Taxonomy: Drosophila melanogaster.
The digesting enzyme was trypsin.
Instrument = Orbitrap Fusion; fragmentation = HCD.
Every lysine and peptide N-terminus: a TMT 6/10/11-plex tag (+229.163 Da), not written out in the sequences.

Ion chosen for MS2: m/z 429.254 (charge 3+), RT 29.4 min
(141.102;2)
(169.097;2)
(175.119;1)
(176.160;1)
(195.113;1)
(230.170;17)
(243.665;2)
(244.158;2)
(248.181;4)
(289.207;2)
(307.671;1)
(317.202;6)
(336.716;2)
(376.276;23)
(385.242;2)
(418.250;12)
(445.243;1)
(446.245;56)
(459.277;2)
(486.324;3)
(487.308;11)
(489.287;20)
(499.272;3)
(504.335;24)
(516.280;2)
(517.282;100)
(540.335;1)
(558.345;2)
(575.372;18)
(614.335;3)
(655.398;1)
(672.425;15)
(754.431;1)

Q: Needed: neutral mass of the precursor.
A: Subtract 1.00728 from the m/z and multiply the result by 3: 1284.740 Da.

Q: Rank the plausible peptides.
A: SEAPPAQK
Probability correct: 99%

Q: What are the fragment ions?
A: 376.28 y1; 504.34 y2; 575.37 y3; 672.43 y4; 336.72 y4++; 385.24 y5++; 317.20 b1; 446.25 b2; 517.28 b3; 614.34 b4; 486.32 y2-H2O; 487.31 y2-NH3; 244.16 y2-NH3++; 558.35 y3-NH3; 655.40 y4-NH3; 499.27 b3-H2O; 289.21 a1; 418.25 a2; 489.29 a3; 141.10 AP-CO internal; 169.10 AP internal; 195.11 PP internal; 230.17 cleaved tag

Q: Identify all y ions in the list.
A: y1, y2, y3, y4 and y5.